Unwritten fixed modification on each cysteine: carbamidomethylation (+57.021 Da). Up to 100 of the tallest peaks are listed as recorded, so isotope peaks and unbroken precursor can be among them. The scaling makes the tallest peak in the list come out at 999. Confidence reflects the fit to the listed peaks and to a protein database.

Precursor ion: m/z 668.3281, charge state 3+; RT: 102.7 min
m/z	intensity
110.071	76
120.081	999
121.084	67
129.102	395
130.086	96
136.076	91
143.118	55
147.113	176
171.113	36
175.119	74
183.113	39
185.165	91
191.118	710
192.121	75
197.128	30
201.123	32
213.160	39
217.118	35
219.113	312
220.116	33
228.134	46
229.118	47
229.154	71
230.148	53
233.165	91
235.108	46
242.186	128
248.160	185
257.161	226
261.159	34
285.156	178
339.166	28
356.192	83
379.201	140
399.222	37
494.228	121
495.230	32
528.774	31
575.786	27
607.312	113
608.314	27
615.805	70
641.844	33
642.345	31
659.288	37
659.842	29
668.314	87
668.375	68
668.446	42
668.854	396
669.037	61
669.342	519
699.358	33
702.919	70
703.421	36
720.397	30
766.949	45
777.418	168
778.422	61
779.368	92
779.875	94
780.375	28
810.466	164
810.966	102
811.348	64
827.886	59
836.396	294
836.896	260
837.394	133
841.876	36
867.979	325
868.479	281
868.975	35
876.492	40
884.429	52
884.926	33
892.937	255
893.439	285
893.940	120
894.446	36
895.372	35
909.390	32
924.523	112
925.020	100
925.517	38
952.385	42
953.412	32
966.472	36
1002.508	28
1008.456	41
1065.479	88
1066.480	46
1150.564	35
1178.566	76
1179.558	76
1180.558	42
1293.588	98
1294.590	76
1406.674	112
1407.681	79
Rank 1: AFLNCDRYSVGLLDMTK 99%
Elemental formula: C87H139N23O27S2; Intensity explained: 56%; Cleavages seen: 14 of 16; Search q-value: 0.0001; Protein match: Rod cGMP-specific 3',5'-cyclic phosphodiesterase subunit alpha (PDE6A, P11541); Residues: 268-284; Taxon: Bos taurus; Observed mass: 2001.962 Da
Fragment matches: 147.113 is y1 +K, 248.160 is y2 +T, 379.201 is y3 +M, 494.228 is y4 +D, 607.312 is y5 +L, 720.397 is y6 +L, 777.418 is y7 +G, 876.492 is y8 +V, 641.844 is y11^2 +RYS, 699.358 is y12^2 +D, 779.368 is y13^2 +C, 836.396 is y14^2 +N, 892.937 is y15^2 +L, 966.472 is y16^2 +F, 219.113 is b2 +AF, 129.102 is y1-H2O, 130.086 is y1-NH3, 230.148 is y2-H2O, 827.886 is y14-NH3^2, 884.429 is y15-NH3^2, 191.118 is a2, 143.118 is int GL-CO, 171.113 is int GL, 201.123 is int LD-CO, 228.134 is int LN, 229.118 is int LD, 233.165 is int FL-CO, 261.159 is int FL, 399.222 is int GLLD, 120.081 is Imm-F, 136.076 is Imm-Y, 121.084 is Imm-F 13C, 192.121 is a2 13C, 220.116 is b2 13C, 495.230 is y4 13C, 608.314 is y5 13C, 642.345 is y11^2 13C, 778.422 is y7 13C, 779.875 is y13^2 13C, 780.375 is y13^2 13C2, 836.896 is y14^2 13C, 837.394 is y14^2 13C2, 884.926 is y15-NH3^2 13C, 893.439 is y15^2 13C, 893.940 is y15^2 13C2, 894.446 is y15^2 13C3

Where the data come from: Species sampled: Bos taurus. The sample: material: rod outer segment membranes. Cleavage enzyme: trypsin. Instrument = Orbitrap Exploris 480; fragmentation = HCD.